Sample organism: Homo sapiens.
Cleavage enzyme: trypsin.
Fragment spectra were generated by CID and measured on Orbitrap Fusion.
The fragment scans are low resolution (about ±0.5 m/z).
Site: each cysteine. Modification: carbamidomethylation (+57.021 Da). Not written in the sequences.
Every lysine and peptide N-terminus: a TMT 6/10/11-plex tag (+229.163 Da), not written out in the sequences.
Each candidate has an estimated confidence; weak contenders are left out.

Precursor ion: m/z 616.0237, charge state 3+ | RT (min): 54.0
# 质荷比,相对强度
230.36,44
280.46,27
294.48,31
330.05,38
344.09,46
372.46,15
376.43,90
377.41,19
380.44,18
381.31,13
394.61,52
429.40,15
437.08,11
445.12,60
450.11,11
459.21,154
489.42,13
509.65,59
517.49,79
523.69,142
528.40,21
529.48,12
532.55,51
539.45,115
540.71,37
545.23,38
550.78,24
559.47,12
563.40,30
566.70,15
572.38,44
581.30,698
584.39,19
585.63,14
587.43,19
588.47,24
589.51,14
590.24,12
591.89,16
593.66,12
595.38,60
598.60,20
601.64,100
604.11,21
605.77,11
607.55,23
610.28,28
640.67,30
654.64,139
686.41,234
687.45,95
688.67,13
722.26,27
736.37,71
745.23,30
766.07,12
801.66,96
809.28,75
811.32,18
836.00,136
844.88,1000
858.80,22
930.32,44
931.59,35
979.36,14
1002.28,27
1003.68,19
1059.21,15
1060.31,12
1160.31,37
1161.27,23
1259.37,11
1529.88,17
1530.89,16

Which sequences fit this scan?
KVTEEDFYK
Confidence: 99%

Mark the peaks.
b1++ (294.48) | y1 (376.43) | y1 iso1 (377.41) | b3++ (394.61) | b4++ (459.21) | b5++ (523.69) | y2 (539.45) | p-H2O+++ (610.28) | b7++ (654.64) | y3 (686.41) | y3 iso1 (687.45) | y4 (801.66)

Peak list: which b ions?
b1, b3, b4, b5 and b7.

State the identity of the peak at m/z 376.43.
m/z 376.43 is y1: the last residue (K), charge 1+.